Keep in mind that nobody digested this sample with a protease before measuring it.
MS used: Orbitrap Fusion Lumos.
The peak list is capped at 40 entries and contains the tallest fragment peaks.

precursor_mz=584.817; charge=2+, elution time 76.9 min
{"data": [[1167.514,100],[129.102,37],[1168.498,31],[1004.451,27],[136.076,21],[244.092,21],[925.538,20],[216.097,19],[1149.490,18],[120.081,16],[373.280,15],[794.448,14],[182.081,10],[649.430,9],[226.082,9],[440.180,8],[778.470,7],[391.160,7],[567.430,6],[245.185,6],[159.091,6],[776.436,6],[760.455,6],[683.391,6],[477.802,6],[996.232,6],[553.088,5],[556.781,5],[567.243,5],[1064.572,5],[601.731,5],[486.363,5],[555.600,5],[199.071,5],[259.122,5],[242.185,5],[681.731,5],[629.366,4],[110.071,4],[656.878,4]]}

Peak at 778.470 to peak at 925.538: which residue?
Subtraction gives 147.068, which matches the residue mass of phenylalanine (F) (147.068).

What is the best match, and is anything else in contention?
NEFEYLKLL [0.99]

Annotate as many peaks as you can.
  120.081 immonium F
  136.076 immonium Y
  216.097 a2
  226.082 b2-H2O
  244.092 b2
  245.185 y2
  373.280 y3
  391.160 b3
  440.180 internal FEY
  486.363 y4
  649.430 y5
  760.455 y6-H2O
  778.470 y6
  925.538 y7

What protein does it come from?
RAC-alpha serine/threonine-protein kinase (AKT1, P31749), residues 148 to 156.

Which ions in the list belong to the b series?
b2 and b3.

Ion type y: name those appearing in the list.
y2, y3, y4, y5, y6 and y7.